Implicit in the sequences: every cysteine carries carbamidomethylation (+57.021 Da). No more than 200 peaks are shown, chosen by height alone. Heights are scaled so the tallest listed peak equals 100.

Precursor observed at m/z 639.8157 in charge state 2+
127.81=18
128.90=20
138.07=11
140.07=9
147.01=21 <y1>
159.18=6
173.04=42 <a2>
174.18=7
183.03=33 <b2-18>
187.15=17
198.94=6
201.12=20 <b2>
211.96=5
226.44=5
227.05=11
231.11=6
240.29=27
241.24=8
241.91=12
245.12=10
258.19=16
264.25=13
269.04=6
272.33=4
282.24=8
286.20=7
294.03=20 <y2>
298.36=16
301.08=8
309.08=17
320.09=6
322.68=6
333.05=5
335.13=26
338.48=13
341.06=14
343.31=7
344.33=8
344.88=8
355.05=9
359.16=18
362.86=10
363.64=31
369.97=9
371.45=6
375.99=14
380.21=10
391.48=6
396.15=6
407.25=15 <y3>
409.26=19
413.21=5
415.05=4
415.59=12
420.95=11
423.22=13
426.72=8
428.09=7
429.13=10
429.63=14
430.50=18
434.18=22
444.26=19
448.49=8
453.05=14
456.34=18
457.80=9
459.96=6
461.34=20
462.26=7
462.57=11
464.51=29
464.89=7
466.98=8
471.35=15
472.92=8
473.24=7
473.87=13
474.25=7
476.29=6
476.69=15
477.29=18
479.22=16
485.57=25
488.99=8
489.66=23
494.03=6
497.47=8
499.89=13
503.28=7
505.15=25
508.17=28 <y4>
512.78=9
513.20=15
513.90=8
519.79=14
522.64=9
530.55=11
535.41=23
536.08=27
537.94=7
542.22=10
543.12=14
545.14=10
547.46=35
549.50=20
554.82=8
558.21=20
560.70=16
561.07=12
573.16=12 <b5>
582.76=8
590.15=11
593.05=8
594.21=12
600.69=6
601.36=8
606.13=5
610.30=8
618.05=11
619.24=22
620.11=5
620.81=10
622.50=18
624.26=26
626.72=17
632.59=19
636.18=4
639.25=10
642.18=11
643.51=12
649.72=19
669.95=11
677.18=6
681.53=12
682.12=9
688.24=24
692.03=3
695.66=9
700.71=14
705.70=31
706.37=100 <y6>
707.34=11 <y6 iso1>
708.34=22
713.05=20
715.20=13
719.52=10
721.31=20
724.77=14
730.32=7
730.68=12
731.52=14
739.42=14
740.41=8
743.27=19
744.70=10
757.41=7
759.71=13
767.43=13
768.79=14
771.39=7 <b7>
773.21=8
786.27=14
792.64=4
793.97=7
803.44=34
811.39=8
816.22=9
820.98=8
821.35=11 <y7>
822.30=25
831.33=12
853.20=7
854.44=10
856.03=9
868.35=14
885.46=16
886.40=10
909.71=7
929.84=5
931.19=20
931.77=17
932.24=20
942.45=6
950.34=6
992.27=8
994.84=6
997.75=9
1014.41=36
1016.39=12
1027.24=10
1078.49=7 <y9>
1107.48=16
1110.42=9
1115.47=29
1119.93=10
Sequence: VTEQDPTTLM[Oxidation]K
Confidence: near certain, 99%
Next best: none
Mass error: -0.4 ppm
Intensity explained: 13%
Bonds covered: 7 of 10
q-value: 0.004
Observed mass: 1277.617 Da
Order taken from the database: V1-T2, E3-Q4, P6-T7

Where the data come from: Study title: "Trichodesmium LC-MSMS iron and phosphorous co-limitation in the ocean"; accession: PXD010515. Sample source (organism): Trichodesmium erythraeum IMS101. Sample details: strain: IMS101. The proteins underwent trypsin digestion. These spectra were measured on Orbitrap Fusion. MS2 resolution: low (0.5 m/z tolerance).